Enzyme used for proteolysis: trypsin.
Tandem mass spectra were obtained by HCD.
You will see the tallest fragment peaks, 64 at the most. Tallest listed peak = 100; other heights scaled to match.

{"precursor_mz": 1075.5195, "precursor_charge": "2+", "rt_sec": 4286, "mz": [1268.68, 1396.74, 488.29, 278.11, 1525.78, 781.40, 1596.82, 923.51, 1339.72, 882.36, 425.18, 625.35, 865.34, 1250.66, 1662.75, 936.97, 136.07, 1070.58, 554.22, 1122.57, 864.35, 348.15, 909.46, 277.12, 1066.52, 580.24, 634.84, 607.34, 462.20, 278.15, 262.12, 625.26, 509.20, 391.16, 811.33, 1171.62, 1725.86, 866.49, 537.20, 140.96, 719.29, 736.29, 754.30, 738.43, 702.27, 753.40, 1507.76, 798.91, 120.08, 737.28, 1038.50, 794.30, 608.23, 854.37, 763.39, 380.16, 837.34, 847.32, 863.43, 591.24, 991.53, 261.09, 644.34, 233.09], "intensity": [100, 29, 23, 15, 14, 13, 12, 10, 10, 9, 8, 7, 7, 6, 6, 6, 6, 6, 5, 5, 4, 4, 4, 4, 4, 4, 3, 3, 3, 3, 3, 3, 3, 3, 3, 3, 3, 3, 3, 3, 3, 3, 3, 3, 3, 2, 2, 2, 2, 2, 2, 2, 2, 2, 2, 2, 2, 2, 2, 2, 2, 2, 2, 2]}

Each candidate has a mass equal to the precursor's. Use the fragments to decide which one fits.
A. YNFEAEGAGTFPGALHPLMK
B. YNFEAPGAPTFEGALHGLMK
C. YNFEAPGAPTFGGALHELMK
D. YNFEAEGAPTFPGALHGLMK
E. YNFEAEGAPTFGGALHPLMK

E
Match counts for b and y ions: 24 for A, 12 for B, 12 for C, 22 for D and 26 for E.

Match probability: 99%
Peak labels:
120.08	imm. F
136.07	imm. Y
261.09	b(2)-NH3
262.12	internal NF
277.12	internal FE
278.11	b(2)
278.15	y(2)
348.15	internal FEA
391.16	internal NFE
425.18	b(3)
462.20	internal NFEA
488.29	y(4)
537.20	b(4)-NH3
554.22	b(4)
608.23	b(5)-NH3
625.26	b(5)
625.35	y(5)
634.84	y(12)^2+
736.29	b(6)-H2O
737.28	b(6)-NH3
738.43	y(6)
754.30	b(6)
763.39	y(15)^2+
794.30	b(7)-NH3
798.91	y(16)^2+
811.33	b(7)
854.37	a(8)
863.43	y(17)^2+
864.35	b(8)-H2O
865.34	b(8)-NH3
866.49	y(8)
882.36	b(8)
923.51	y(9)
1066.52	precursor-H2O^2+
1070.58	y(10)
1171.62	y(11)
1250.66	y(12)-H2O
1268.68	y(12)
1339.72	y(13)
1396.74	y(14)
1507.76	y(15)-H2O
1525.78	y(15)
1596.82	y(16)
1662.75	b(16)
1725.86	y(17)